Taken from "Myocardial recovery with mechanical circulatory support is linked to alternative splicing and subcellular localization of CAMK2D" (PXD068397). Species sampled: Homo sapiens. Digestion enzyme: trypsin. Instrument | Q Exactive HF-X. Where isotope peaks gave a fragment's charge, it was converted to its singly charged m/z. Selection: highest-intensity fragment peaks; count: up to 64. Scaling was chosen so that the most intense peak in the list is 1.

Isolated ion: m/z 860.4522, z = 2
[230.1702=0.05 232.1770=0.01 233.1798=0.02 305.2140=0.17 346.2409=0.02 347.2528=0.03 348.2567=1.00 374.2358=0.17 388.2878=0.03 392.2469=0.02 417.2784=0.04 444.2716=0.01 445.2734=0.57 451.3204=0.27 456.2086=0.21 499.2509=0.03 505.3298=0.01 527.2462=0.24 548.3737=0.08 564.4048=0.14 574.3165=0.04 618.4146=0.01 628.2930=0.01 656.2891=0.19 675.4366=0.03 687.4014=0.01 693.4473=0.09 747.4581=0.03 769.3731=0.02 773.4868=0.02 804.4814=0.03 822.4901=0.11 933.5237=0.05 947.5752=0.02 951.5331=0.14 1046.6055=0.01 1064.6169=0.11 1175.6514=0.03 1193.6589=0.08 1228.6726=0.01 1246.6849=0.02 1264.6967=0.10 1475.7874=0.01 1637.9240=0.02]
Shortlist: {"[TMTpro]-C[Trioxidation]AELEEELK[TMTpro]": "90%"}
Modified residues: a TMTpro tag on the N-terminus, trioxidation on C1 and a TMTpro tag on K9
Calculated monoisotopic mass: 1718.8894 Da
Share of listed intensity explained: 48%
Measured neutral mass: 1718.890 Da
Order not shown by the fragments: none
Matched peaks:
305.2140	intact tag
451.3204	y1
456.2086	b1
499.2509	a2
527.2462	b2
564.4048	y2
628.2930	a3
656.2891	b3
675.4366	y3-H2O
693.4473	y3
769.3731	b4
804.4814	y4-H2O
822.4901	y4
933.5237	y5-H2O
951.5331	y5
1046.6055	y6-H2O
1064.6169	y6
1175.6514	y7-H2O
1193.6589	y7
1246.6849	y8-H2O
1264.6967	y8